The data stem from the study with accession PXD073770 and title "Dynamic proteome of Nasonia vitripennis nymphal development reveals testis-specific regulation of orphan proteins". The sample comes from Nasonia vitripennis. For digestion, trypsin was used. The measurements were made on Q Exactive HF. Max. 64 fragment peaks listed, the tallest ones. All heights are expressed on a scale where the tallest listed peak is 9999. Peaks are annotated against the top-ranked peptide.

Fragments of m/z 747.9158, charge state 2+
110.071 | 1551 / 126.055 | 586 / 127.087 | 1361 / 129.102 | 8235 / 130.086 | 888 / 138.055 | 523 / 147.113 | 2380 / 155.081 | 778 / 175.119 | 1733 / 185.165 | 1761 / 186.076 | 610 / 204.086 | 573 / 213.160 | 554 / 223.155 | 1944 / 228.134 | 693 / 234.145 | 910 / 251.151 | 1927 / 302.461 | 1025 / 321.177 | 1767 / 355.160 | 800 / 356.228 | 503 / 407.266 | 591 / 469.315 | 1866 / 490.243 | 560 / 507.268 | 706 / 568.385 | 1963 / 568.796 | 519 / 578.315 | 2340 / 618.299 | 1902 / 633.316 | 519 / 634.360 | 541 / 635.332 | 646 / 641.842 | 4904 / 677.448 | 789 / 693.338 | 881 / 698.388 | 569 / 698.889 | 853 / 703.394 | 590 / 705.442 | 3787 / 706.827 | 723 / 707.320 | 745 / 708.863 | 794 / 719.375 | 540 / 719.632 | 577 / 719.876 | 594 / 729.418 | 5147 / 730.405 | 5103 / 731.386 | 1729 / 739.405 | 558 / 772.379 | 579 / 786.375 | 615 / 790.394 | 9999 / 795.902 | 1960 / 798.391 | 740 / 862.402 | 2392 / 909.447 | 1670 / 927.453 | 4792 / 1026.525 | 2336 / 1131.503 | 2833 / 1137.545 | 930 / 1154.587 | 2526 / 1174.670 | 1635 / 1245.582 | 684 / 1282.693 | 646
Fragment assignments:
147.113: y1
234.145: y2
321.177: y3
578.315: y6
693.338: y7
790.394: y8
927.453: y9
1026.525: y10
1154.587: y11
1282.693: y12
641.842: y12++
698.388: y13++
213.160: b2
469.315: b4
568.385: b5
705.442: b6
1174.670: b11
129.102: y1-H2O
130.086: y1-NH3
772.379: y8-H2O
909.447: y9-H2O
1137.545: y11-NH3
568.796: y11-H2O++
185.165: a2
677.448: a6
739.405: prec-NH3++
228.134: int QV
356.228: int KQV
110.071: immonium H
698.889: y13++ M+1
Rank 1: VLKQVHPDTGVSSK (0.99)
Mods: none
Calculated mass: 1493.8202 Da
Matched intensity: 60%
Cleavages seen: 11 of 13
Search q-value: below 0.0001
Precursor neutral mass: 1493.817 Da
Order not fixed by the main ion series: T9-V11